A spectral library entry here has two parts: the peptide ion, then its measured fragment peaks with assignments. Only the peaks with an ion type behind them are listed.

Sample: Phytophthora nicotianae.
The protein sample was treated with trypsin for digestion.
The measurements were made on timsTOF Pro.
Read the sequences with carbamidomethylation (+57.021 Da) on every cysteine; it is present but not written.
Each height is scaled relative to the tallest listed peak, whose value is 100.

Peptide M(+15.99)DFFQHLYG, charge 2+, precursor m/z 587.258
- 1034.480 | 13 b8-CH4SO+
- 1026.484 | 25 y8+
- 935.413 | 49 b7+
- 911.446 | 87 y7+
- 907.423 | 13 a7+
- 822.324 | 76 b6+
- 804.302 | 8 b6-H2O+
- 764.376 | 100 y6+
- 758.325 | 87 b6-CH4SO+
- 685.265 | 54 b5+
- 621.274 | 12 b5-CH4SO+
- 617.307 | 45 y5+
- 600.285 | 8 y5-NH3+
- 560.265 | 10 int FFQH
- 526.281 | 45 int FQHL
- 489.246 | 29 y4+
- 413.197 | 13 int FQH
- 410.144 | 41 b3+
- 392.133 | 12 b3-H2O+
- 346.140 | 24 b3-CH4SO+
- 263.072 | 12 b2+
Reliability: secure

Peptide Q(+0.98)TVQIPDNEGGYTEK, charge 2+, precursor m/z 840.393
- 1679.776 | 100 precursor+
- 1449.685 | 6 y13+
- 1431.692 | 1 y13-H2O+
- 1350.625 | 12 y12+
- 1222.559 | 10 y11+
- 1109.477 | 87 y10+
- 1091.452 | 1 y10-H2O+
- 897.393 | 3 y8+
- 783.357 | 1 y7+
- 667.310 | 2 y12-NH3++
- 654.306 | 2 y6+
- 571.309 | 34 b5+
- 553.300 | 10 b5-H2O+
- 543.314 | 8 a5+
- 458.227 | 9 b4+
- 440.212 | 8 b4-H2O+
- 341.216 | 1 int VQI
- 312.160 | 2 b3-H2O+
Reliability: secure